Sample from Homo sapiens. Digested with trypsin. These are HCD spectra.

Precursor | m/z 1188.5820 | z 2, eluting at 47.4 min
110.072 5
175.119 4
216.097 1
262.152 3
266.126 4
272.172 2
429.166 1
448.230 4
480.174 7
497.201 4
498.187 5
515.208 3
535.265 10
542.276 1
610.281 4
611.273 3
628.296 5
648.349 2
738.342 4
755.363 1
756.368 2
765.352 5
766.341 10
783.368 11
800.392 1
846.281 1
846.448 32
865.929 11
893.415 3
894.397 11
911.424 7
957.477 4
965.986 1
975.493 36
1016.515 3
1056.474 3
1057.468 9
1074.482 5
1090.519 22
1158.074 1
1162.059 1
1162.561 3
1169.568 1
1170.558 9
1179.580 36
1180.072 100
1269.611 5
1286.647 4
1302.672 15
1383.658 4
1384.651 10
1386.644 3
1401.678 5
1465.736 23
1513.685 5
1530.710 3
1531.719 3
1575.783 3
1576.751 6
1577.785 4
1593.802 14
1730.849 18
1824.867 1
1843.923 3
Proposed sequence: QSETSIHQYLVDEPTLSWSR, confident, 99%
Mods: none | Elemental formula: C104H158N28O36 | Precursor error: +4.2 ppm | Bond coverage: 16 of 19 | Protein: STE20-related kinase adapter protein beta (STRADB, Q9C0K7) | Position in protein: 22-41 | Observed mass: 2375.149 Da | Stretches of unproven order: Q1-S2, L10-V11, P14-T15
Peak annotations: {"y1": 175.119, "y2": 262.152, "y3": 448.230, "y4": 535.265, "y5": 648.349, "y7": 846.448, "y8": 975.493, "y9": 1090.519, "y11": 1302.672, "y12": 1465.736, "y13": 1593.802, "y14": 1730.849, "y14++": 865.929, "y15": 1843.923, "y16++": 965.986, "y17++": 1016.515, "b2": 216.097, "b7": 783.368, "b8": 911.424, "b9": 1074.482, "b11": 1286.647, "b12": 1401.678, "b13": 1530.710, "y8-H2O": 957.477, "y13-H2O": 1575.783, "y13-NH3": 1576.751, "b4-NH3": 429.166, "b5-H2O": 515.208, "b6-H2O": 628.296, "b7-H2O": 765.352, "b7-NH3": 766.341, "b8-H2O": 893.415, "b8-NH3": 894.397, "b9-H2O": 1056.474, "b9-NH3": 1057.468, "b10-H2O": 1169.568, "b10-NH3": 1170.558, "b11-NH3": 1269.611, "b12-H2O": 1383.658, "b12-NH3": 1384.651, "b13-NH3": 1513.685, "b16-NH3": 1824.867, "p-H2O++": 1179.580, "p-NH3++": 1180.072, "int. HQ": 266.126, "int. IHQY": 542.276, "immonium H": 110.072, "b13 13C": 1531.719}